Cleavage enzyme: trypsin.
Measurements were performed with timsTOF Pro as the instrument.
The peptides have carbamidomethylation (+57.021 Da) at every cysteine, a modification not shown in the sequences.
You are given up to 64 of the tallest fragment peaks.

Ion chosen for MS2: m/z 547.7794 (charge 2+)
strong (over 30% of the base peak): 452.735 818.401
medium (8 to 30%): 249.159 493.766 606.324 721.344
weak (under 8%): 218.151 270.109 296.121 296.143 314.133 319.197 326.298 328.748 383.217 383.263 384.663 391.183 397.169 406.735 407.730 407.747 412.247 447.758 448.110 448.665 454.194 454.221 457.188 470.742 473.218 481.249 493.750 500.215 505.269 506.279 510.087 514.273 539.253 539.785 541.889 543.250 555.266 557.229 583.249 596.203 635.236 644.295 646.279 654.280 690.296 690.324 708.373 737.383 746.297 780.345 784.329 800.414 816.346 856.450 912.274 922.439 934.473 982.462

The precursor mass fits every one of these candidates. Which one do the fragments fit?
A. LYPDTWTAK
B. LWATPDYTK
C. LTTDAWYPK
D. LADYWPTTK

Answer: A, LYPDTWTAK. Per candidate, the matched b and y ions number 6 for A, 0 for B, 0 for C and 0 for D.

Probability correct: 99%
Ion assignments: 218.151 -> y2 +AK, 319.197 -> y3 +T, 505.269 -> y4 +W, 606.324 -> y5 +T, 721.344 -> y6 +D, 818.401 -> y7 +P, 249.159 -> a2, 296.121 -> PDT-H2O internal, 314.133 -> PDT internal, 500.215 -> PDTW internal